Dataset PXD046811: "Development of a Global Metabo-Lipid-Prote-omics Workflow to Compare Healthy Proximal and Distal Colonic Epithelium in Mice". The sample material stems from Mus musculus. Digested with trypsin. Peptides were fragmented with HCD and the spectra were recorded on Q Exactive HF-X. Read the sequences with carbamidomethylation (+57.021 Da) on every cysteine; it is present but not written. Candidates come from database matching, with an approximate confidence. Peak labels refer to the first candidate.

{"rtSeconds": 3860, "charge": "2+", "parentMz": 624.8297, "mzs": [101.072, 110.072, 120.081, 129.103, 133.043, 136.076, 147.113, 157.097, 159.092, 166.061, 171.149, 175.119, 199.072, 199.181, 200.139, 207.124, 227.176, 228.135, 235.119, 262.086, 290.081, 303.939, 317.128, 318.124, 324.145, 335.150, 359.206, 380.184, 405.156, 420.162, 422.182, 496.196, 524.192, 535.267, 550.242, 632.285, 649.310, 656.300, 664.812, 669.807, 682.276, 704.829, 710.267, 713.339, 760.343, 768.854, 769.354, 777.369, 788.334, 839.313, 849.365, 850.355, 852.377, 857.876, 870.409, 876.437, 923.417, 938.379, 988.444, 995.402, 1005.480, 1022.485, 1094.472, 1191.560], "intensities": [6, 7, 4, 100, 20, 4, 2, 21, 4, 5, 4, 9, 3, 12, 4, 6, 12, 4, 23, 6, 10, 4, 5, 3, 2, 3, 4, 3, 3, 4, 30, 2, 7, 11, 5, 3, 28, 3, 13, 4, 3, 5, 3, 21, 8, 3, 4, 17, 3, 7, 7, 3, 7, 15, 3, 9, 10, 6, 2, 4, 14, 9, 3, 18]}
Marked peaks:
mz,ion
147.113,y1 +K
852.377,y8
923.417,y9 +A
1022.485,y10 +V
227.176,b2 +IL
129.103,y1-H2O
199.181,a2
Best hit: ILVAGDTMDSVK, probability 0.90
Modifications: none
Chemical formula: C53H93N13O19S
Precursor mass error: +1.4 ppm
Bond coverage: 4 of 11
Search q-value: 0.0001
Order not shown by the fragments: G5-V11